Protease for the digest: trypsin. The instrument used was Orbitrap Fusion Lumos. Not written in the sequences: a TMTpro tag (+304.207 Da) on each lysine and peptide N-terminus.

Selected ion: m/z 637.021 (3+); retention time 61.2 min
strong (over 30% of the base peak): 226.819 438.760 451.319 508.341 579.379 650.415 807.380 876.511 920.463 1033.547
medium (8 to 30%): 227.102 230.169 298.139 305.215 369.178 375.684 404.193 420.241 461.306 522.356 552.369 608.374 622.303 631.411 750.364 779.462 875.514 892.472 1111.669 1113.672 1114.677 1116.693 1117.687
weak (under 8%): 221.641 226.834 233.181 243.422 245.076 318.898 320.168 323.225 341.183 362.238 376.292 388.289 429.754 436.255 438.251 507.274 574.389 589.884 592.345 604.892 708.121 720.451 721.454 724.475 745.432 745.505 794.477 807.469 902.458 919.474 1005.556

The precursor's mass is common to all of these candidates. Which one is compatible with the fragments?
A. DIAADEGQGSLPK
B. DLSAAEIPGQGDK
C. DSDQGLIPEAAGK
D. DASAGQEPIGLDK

Option C. Matched b and y ions stand at 3 for A, 2 for B, 14 for C and 2 for D.

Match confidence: 99%
Annotated peaks: 807.38: b(5) | 920.46: b(6) | 876.51: y(6) | 508.34: y(2) | 650.42: y(4) | 438.76: y(6)(2+) | 579.38: y(3) | 1033.55: b(7) | 451.32: y(1) | 622.30: b(3) | 298.14: int. PEA | 227.10: int. PE | 892.47: a(6) | 305.22: intact tag | 369.18: int. PEAA | 779.46: y(5) | 750.36: b(4) | 420.24: b(1) | 429.75: y(6)-H2O(2+) | 902.46: b(6)-H2O | 507.27: b(2) | 1005.56: a(7)